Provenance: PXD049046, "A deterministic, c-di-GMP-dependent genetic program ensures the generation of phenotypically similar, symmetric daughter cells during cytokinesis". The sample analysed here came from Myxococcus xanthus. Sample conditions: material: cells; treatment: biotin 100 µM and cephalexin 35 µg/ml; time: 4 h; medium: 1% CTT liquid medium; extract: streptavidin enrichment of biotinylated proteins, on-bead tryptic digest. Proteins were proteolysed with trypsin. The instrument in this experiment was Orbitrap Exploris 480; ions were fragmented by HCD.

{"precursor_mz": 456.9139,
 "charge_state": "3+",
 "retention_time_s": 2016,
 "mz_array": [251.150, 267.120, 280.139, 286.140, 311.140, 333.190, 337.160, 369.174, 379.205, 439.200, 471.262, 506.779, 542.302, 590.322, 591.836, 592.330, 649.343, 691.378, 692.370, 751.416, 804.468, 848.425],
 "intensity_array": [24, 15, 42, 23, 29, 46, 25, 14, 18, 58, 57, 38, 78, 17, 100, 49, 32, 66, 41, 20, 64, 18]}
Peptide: ADVAAHITGTVWK
Match confidence: near certain, 99%
Mods: none
Chemical formula: C62H97N17O18
Precursor mass error: +0.1 ppm
Explained intensity: 67%
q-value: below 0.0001
Precursor neutral mass: 1367.720 Da
Peak assignments: 251.15 is int. HI, 280.14 is int. AAH, 286.14 is b(3), 333.19 is y(2), 471.26 is y(8)++, 506.78 is y(9)++, 542.30 is y(10)++, 590.32 is y(5), 591.84 is y(11)++, 649.34 is y(12)++, 691.38 is y(6), 804.47 is y(7)